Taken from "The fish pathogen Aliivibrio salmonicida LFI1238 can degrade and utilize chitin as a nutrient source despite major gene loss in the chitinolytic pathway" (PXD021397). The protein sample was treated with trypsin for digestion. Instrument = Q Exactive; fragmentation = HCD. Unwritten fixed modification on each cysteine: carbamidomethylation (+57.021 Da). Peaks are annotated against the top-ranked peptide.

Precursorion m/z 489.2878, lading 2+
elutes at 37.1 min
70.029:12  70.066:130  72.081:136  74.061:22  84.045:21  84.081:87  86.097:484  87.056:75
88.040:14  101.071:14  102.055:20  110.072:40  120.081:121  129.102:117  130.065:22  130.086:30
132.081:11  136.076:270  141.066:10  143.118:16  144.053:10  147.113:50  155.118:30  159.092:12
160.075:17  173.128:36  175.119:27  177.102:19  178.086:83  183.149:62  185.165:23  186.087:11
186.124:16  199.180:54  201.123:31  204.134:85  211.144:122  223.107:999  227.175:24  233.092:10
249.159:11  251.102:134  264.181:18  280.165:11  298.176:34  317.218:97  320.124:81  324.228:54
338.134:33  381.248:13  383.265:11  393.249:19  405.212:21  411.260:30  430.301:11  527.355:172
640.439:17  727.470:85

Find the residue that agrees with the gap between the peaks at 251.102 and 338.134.
That is a gap of 87.032, so it matches serine (S) (residue mass 87.032).

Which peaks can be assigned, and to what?
- 147.113: y1
- 204.134: y2
- 317.218: y3
- 430.301: y4
- 527.355: y5
- 264.181: y5++
- 640.439: y6
- 727.470: y7
- 251.102: b2
- 338.134: b3
- 129.102: y1-H2O
- 130.086: y1-NH3
- 186.124: y2-H2O
- 233.092: b2-H2O
- 320.124: b3-H2O
- 223.107: a2
- 173.128: int(SL-CO)
- 183.149: int(LP-CO)
- 199.180: int(LL-CO)
- 201.123: int(SL)
- 211.144: int(LP)
- 227.175: int(LL)
- 280.165: int(SLP-H2O)
- 298.176: int(SLP)
- 324.228: int(LPL)
- 381.248: int(PLLG)
- 411.260: int(SLPL)
- 70.066: Imm-P
- 84.081: Imm-K-NH3
- 86.097: Imm-L/I
- 136.076: Imm-Y

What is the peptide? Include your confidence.
#1 SYSLPLLGK [very high, 99%]

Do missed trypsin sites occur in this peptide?
None present.